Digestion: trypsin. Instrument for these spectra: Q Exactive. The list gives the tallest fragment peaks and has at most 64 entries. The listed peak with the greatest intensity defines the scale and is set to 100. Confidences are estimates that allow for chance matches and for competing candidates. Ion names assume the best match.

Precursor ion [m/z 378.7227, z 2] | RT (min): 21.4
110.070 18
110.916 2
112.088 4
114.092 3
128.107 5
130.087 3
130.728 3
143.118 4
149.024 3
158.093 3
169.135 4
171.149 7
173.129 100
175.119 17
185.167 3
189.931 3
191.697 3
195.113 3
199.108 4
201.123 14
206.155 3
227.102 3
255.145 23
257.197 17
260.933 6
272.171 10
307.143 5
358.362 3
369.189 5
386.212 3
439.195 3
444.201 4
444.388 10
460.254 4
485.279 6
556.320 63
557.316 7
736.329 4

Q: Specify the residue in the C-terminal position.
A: R, that is, arginine.

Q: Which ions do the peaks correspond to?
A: 175.119 is y1; 272.171 is y2; 386.212 is y3; 556.320 is y5; 201.123 is b2; 485.279 is b5; 158.093 is y1-17; 255.145 is y2-17; 369.189 is y3-17; 173.129 is a2; 112.088 is imm R-17

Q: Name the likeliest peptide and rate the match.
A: SIAVNPR
Assignment confidence: fairly confident
Could also be: none found

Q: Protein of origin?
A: ABC transporter domain-containing protein (HMPREF9195_01698, A0AA87NQH4, Treponema medium), residues 167 to 173.

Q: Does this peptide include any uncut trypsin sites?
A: It has none.